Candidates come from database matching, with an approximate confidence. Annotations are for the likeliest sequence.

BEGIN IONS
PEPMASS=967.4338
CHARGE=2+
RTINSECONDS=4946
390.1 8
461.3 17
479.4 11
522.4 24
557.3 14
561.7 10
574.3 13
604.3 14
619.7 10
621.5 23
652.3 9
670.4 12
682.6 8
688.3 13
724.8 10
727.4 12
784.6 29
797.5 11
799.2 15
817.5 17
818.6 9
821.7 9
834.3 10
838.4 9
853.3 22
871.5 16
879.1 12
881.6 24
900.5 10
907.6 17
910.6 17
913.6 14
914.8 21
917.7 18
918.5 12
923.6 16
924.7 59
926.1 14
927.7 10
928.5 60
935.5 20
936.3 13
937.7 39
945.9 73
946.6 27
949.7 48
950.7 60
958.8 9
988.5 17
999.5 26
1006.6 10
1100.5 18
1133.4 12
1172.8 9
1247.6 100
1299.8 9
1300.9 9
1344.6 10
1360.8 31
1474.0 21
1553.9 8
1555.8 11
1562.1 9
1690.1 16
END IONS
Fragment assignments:
ion	m/z
y6	670.4
y7 +G	727.4
y8 +G	784.6
y9 +S	871.5
y10 +G	928.5
y11 +A	999.5
y12 +T	1100.5
y13 +F	1247.6
y14 +I	1360.8
y15 +I	1474.0
b3 +(+57.02)-GC(+57.02)D	390.1
b4 +A	461.3
b5 +I	574.3
b7 +IF	834.3
b8 +T	935.5
b9 +A	1006.6
b8-H2O	917.7
b9-H2O	988.5
a8	907.6
y18^2 or y10-H2O	910.6
parent-H2O^2	958.8
b8-H2O 13C	918.5
b8 13C	936.3
Best hit: (+57.02)-GC(+57.02)DAIIFTAGSGGSTGYDK - fair

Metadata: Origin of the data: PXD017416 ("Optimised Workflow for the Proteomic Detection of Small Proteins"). The material is from Bacillus subtilis subsp. subtilis str. 168. Experimental condition: strain: 168 trp+; material: cells; extract: Lys-C digest; method: LTQ Orbitrap Elite, CID. Fragmentation mode: CID. Fragment tolerance: 0.5 m/z.